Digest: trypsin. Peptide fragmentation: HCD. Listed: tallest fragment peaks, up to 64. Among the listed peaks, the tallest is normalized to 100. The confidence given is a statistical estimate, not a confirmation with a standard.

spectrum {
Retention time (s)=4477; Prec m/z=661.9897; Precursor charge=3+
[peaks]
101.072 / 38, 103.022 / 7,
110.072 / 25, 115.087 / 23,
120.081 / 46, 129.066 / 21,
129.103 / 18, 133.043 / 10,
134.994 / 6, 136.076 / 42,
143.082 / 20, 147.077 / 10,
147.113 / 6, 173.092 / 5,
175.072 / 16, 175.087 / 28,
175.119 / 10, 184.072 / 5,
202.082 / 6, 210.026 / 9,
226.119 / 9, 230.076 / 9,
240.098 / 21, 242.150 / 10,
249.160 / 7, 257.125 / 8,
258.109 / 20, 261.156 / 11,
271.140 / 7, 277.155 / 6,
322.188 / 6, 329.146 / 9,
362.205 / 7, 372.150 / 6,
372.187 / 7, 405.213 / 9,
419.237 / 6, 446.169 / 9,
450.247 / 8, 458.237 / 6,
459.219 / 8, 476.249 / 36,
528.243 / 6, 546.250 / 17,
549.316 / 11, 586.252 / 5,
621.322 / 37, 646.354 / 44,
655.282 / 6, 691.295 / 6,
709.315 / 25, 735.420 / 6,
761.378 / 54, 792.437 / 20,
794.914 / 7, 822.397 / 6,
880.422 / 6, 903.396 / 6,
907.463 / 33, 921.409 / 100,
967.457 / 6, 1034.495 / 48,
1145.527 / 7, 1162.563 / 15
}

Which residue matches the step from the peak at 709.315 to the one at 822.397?
The match is leucine or isoleucine (L/I): gap 113.082, residue mass 113.084.

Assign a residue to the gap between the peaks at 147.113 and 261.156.
Gap: 114.043 | Match: asparagine (N) | Residue mass: 114.043

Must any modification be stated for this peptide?
Yep: carbamidomethylation on C11.

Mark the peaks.
147.11 -> y1 | 261.16 -> y2 | 362.21 -> y3 | 476.25 -> y4 | 646.35 -> y6 | 761.38 -> y7 | 921.41 -> y8 | 1034.50 -> y9 | 1162.56 -> y10 | 175.07 -> b2 | 546.25 -> b6 | 709.32 -> b7 | 822.40 -> b8 | 129.10 -> y1-H2O | 173.09 -> y3-NH3++ | 458.24 -> y4-H2O | 459.22 -> y4-NH3 | 372.19 -> y7-H2O++ | 903.40 -> y8-H2O | 1145.53 -> y10-NH3 | 258.11 -> b3-H2O | 329.15 -> b4-H2O | 528.24 -> b6-H2O | 147.08 -> a2 | 115.09 -> internal-AA-CO | 143.08 -> internal-AA | 242.15 -> internal-LQ | 249.16 -> internal-YL-CO | 271.14 -> internal-AAQ | 277.16 -> internal-YL | 405.21 -> internal-QYL | 446.17 -> internal-IC[Carbamidomethyl]DG | 101.07 -> immonium Q | 133.04 -> immonium C(cam) | 136.08 -> immonium Y

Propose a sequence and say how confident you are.
* SSTAAQYLQIC[Carbamidomethyl]DGINTNK: 0.99

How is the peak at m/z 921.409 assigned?
Ion: y8. m/z: 921.409. Corresponds to the last 8 residues (CDGINTNK), charge 1+.

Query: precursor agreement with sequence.
The error is +5.3 ppm, given a calculated m/z of 661.9862.